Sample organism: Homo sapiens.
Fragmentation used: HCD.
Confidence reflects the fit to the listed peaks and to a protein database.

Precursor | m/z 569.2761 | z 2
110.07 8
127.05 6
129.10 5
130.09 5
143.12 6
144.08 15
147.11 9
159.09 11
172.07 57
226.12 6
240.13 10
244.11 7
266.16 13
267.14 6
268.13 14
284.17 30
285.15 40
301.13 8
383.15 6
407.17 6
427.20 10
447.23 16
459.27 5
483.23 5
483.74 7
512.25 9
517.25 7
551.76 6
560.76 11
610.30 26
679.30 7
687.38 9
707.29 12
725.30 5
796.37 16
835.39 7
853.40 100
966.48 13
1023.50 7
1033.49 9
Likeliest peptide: NGLGWYYHK (almost certain, 99%)
Modified residues: none
Elemental formula: C55H72N14O13
Calculated mass: 1136.5403 Da
Precursor error: -2.4 ppm
Matched intensity: 81%
Backbone bonds with an ion: 8 of 8
Source protein: Protein sel-1 homolog 3 (SEL1L3, Q68CR1)
Protein's organism: Homo sapiens
Measured neutral mass: 1136.538 Da
Matched peaks: y6 at 853.40; b2 at 172.07; b3 at 285.15; y2 at 284.17; y4 at 610.30; y5 at 796.37; y3 at 447.23; a2 at 144.08; b3-NH3 at 268.13; y7 at 966.48; y2-H2O at 266.16; precursor-NH3++ at 560.76; immonium W at 159.09; y6++ at 427.20; y1 at 147.11; y8++ at 512.25; immonium H at 110.07; internal YH at 301.13; y7++ at 483.74; y8 at 1023.50; internal GW at 244.11; internal GWY at 407.17; b3-H2O at 267.14; y1-H2O at 129.10; y1-NH3 at 130.09